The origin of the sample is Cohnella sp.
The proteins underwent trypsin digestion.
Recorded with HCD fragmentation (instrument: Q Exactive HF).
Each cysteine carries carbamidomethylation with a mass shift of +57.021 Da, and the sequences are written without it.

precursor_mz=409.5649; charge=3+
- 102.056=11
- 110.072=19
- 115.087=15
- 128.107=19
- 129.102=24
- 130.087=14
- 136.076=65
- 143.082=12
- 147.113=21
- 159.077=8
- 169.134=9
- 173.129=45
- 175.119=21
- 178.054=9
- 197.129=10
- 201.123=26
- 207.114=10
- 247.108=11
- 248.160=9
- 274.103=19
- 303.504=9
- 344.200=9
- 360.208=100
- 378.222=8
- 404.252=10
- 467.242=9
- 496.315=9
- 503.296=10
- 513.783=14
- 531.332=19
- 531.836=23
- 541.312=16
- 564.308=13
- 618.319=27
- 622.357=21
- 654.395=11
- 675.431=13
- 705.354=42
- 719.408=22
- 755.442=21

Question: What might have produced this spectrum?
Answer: VTGDVTLHGVTK
Estimated probability: 0.99

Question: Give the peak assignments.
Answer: 110.072 (Imm-H), 129.102 (y1-H2O), 130.087 (y1-NH3), 147.113 (y1), 173.129 (a2), 201.123 (b2), 248.160 (y2), 274.103 (int(TGD)), 378.222 (y7²⁺), 404.252 (y4), 513.783 (y10²⁺), 541.312 (y5), 564.308 (y11²⁺), 654.395 (y6), 755.442 (y7)

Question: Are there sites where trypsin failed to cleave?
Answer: No, none.

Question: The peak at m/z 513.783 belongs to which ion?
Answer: The m/z 513.783 peak is y10²⁺, meaning the last 10 residues (GDVTLHGVTK), charge 2+.

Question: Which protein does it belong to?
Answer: YceI family protein (KB449_04530, A0ABT6TBK1, Cohnella hashimotonis), residues 101 to 112.